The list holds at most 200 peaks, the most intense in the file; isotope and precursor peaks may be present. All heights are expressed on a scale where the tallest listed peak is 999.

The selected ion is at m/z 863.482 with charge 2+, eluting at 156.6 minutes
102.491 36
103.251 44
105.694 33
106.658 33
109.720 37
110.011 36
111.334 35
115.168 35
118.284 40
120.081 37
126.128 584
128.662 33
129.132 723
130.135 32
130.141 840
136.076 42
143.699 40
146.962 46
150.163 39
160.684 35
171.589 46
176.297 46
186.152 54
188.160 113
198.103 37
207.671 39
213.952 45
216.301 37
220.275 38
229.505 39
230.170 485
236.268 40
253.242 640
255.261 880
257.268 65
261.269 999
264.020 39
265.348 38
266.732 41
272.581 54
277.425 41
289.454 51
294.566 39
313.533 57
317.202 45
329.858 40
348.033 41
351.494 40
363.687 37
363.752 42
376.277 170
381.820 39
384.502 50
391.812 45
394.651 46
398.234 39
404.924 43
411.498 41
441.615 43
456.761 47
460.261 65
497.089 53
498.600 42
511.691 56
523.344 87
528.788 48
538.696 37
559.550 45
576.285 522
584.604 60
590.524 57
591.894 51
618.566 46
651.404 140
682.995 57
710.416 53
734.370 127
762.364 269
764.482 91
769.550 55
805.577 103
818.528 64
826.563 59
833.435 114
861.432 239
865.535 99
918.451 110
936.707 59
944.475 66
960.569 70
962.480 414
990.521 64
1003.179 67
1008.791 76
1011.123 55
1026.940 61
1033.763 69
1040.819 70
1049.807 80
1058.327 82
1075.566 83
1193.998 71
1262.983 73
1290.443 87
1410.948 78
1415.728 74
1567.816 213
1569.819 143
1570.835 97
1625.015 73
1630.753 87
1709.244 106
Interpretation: [TMT6plex]-SGSDWVTIQFK[TMT6plex] - 99%
Molecular formula: C74[13C]8H126N16[15N]2O22; Bond coverage: 8 of 10; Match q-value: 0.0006; Taxon: Mytilus galloprovincialis; Neutral mass: 1724.949 Da; Order taken from the database: G2-D4
Fragment matches: 376.277 is y1; 523.344 is y2; 651.404 is y3; 764.482 is y4; 865.535 is y5; 317.202 is b1; 576.285 is b4; 762.364 is b5; 861.432 is b6; 962.480 is b7; 1075.566 is b8; 944.475 is b7-H2O; 734.370 is a5; 833.435 is a6; 120.081 is Imm-F; 230.170 is intact tag; 126.128 is reporter; 129.132 is reporter; 130.135 is reporter; 130.141 is reporter

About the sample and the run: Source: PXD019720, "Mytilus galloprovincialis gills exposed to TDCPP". The sample analysed here came from Mytilus galloprovincialis. The sample: run type: fraction series; material: gills; mixed conditions: control, solvent control (acetone) and TDCPP 10 µg/L at 7 and 28 days; extract: high pH reversed-phase peptide fraction; fraction: fraction 7. The protease used was trypsin. The experiment used LTQ Orbitrap Elite as its mass spectrometer.